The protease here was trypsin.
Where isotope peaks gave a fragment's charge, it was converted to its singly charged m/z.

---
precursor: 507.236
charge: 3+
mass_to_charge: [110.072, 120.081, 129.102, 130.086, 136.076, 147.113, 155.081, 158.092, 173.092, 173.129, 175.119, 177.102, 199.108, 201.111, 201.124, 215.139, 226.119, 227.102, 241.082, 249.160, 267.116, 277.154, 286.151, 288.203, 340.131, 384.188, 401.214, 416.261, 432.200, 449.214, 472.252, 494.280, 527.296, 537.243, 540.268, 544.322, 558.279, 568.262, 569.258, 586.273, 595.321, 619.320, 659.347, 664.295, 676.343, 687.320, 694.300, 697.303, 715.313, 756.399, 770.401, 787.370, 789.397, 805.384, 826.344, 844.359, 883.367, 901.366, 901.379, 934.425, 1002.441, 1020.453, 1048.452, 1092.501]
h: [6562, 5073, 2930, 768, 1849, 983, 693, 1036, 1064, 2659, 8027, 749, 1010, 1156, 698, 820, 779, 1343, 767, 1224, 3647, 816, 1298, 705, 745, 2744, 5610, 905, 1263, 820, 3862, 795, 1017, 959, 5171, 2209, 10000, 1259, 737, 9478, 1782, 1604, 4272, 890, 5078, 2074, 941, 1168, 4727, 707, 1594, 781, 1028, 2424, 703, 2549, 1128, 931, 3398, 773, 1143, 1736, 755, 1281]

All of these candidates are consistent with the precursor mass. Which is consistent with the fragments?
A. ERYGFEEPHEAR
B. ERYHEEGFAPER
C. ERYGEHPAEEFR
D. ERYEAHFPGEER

B; ERYHEEGFAPER. Number of matched b and y ions: 3 for A, 15 for B, 4 for C and 3 for D.

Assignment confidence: 99%
Assignments:
110.072 → Imm-H
120.081 → Imm-F
136.076 → Imm-Y
158.092 → y1-NH3
175.119 → y1
199.108 → PE-CO internal
201.111 → y3^2
227.102 → PE internal
286.151 → b2
384.188 → y3-NH3
401.214 → y3
449.214 → b3
472.252 → y4
558.279 → a4
568.262 → b4-H2O
586.273 → b4
619.320 → y5
664.295 → b11-H2O^2
676.343 → y6
687.320 → y11-NH3^2
697.303 → b5-H2O
715.313 → b5
787.370 → y7-H2O
805.384 → y7
826.344 → b6-H2O
844.359 → b6
883.367 → b7-H2O
901.379 → b7
934.425 → y8
1020.453 → a8
1048.452 → b8